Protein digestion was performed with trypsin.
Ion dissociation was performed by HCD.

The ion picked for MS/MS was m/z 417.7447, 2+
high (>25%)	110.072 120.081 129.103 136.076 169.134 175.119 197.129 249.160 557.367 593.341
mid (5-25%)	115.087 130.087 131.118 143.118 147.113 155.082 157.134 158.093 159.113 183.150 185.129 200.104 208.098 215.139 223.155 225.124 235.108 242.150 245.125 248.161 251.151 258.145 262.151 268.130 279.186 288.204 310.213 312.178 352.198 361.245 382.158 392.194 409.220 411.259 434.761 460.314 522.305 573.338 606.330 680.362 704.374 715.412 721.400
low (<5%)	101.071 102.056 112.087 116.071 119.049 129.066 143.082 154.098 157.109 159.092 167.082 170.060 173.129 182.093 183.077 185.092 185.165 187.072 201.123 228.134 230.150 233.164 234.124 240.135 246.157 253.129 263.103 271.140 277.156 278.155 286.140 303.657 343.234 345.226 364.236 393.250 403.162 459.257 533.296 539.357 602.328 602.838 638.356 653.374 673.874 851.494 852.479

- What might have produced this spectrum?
  LQAIFSR
How sure: secure, 99%

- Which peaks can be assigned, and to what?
  y1 = 175.12 | y2 = 262.15 | y3 = 409.22 | y4 = 522.31 | y5 = 593.34 | y6 = 721.40 | b2 = 242.15 | b5 = 573.34 | y1-H2O = 157.11 | y1-NH3 = 158.09 | y2-NH3 = 245.13 | y3-NH3 = 392.19 | y6-NH3 = 704.37 | y6-H2O++ = 352.20 | b2-NH3 = 225.12 | imm(Q) = 101.07 | imm(R-NH3) = 112.09 | imm(F) = 120.08

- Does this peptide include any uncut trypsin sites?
  None were missed.